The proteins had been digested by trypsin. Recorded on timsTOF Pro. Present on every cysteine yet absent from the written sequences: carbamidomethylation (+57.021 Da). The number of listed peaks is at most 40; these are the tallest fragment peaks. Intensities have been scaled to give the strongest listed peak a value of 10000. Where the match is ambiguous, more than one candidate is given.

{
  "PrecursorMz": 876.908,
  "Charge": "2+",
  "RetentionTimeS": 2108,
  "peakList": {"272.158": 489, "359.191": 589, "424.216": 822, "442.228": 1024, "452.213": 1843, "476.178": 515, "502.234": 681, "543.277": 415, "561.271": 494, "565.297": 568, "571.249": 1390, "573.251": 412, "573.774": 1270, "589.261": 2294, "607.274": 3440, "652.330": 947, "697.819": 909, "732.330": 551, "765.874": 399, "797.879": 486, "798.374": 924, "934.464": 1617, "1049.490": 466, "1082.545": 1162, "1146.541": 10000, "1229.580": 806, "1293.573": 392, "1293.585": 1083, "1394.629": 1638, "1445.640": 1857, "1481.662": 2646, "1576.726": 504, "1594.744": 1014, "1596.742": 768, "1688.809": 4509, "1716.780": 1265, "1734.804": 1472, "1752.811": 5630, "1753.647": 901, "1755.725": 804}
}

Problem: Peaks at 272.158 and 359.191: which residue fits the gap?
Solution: The observed gap, 87.033, agrees with the residue mass of serine (S), 87.032.

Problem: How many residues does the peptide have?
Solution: It has 17 residues.

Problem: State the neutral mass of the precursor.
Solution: The value is 1751.801 Da, the product of (m/z − 1.00728) and 2.

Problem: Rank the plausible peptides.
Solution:
* SALSTM(+15.99)PDGPQSLSAM(+15.99)K: 99%

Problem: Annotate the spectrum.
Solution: b3 = 272.158; b4 = 359.191; b5-18 = 442.228; y4 = 452.213; b6-64 = 543.277; y5 = 565.297; y11^2 = 573.774; b6-18 = 589.261; b6 = 607.274; y6 = 652.330; y13^2 = 697.819; y14-18^2 = 732.330; y15-64^2 = 765.874; y15^2 = 797.879; y15^2 M+1 = 798.374; y9 = 934.464; y10 = 1049.490; y11-64 = 1082.545; y11 = 1146.541; y12-64 = 1229.580; y12 = 1293.585; y13 = 1394.629; y14 = 1481.662; y15-18 = 1576.726; y15 = 1594.744; precursor = 1752.811

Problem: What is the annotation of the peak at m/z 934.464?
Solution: m/z 934.464 is due to y9, that is, the last 9 residues (GPQSLSAMK), charge 1+.

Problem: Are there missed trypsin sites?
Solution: Missed cleavages: none.